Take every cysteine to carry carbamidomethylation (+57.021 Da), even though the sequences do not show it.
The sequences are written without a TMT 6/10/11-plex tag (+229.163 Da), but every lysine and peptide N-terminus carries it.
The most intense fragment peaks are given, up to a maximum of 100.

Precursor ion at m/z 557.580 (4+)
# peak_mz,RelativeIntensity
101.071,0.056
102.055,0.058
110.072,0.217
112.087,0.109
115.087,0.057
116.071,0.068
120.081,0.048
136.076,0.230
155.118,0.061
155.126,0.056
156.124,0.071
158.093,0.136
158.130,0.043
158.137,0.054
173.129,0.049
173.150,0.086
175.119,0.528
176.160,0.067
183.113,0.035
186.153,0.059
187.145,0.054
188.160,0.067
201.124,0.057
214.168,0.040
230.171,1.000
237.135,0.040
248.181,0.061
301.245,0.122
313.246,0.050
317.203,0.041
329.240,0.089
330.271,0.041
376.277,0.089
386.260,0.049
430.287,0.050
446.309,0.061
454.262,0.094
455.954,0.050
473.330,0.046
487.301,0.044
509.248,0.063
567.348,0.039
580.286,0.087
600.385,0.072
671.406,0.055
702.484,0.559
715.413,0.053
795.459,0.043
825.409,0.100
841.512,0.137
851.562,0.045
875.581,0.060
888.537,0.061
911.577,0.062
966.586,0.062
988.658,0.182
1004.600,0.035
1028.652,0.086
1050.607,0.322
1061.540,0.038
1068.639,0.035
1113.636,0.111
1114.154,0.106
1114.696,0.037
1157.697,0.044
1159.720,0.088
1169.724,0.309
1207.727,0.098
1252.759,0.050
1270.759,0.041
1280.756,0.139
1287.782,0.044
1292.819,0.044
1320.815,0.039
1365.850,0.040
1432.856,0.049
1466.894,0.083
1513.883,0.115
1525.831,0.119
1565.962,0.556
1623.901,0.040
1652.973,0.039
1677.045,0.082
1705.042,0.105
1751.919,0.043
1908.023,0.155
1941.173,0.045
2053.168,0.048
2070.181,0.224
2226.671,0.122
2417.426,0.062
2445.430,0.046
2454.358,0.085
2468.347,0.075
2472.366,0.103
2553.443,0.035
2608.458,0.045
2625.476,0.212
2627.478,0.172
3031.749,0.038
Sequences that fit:
  SHIIDKEEDIGKR (near certain, 98%)
Elemental formula: C89[13C]12H170N23[15N]3O29 | Calculated mass: 2226.2941 Da | Intensity explained: 30% | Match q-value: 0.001 | Stretches of unproven order: I4-D5, K6-D9, I10-K12
Assignments: y1 +R (175.119), y4 +IGK (702.484), y8 (1432.856), b1 +S (317.203), b2 +H (454.262), b3 +I (567.348), b5 +ID (795.459), b9 (1525.831), y1-NH3 (158.093), prec++ (1114.154), immonium E (102.055), immonium H (110.072), immonium R-NH3 (112.087), whole tag (230.171)

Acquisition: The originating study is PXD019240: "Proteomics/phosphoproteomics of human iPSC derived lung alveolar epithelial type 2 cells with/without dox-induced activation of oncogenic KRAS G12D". Source species: Homo sapiens. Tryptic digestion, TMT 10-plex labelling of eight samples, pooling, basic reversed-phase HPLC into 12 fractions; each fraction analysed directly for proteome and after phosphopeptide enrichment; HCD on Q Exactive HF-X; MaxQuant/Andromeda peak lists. The sample: strain: iPSC line with NKX2-1 GFP and SFTPC tdTomato reporters; material: iPSC-derived alveolar epithelial type 2 cells; genotype: doxycycline-inducible KRAS G12D in AAVS1; extract: whole proteome; tmt mix: doxycycline vs vehicle. Cleavage enzyme: trypsin. Note that the instrument was Q Exactive HF-X. The peak lists were processed by MaxQuant, which moves fragments of known charge to their 1+ m/z.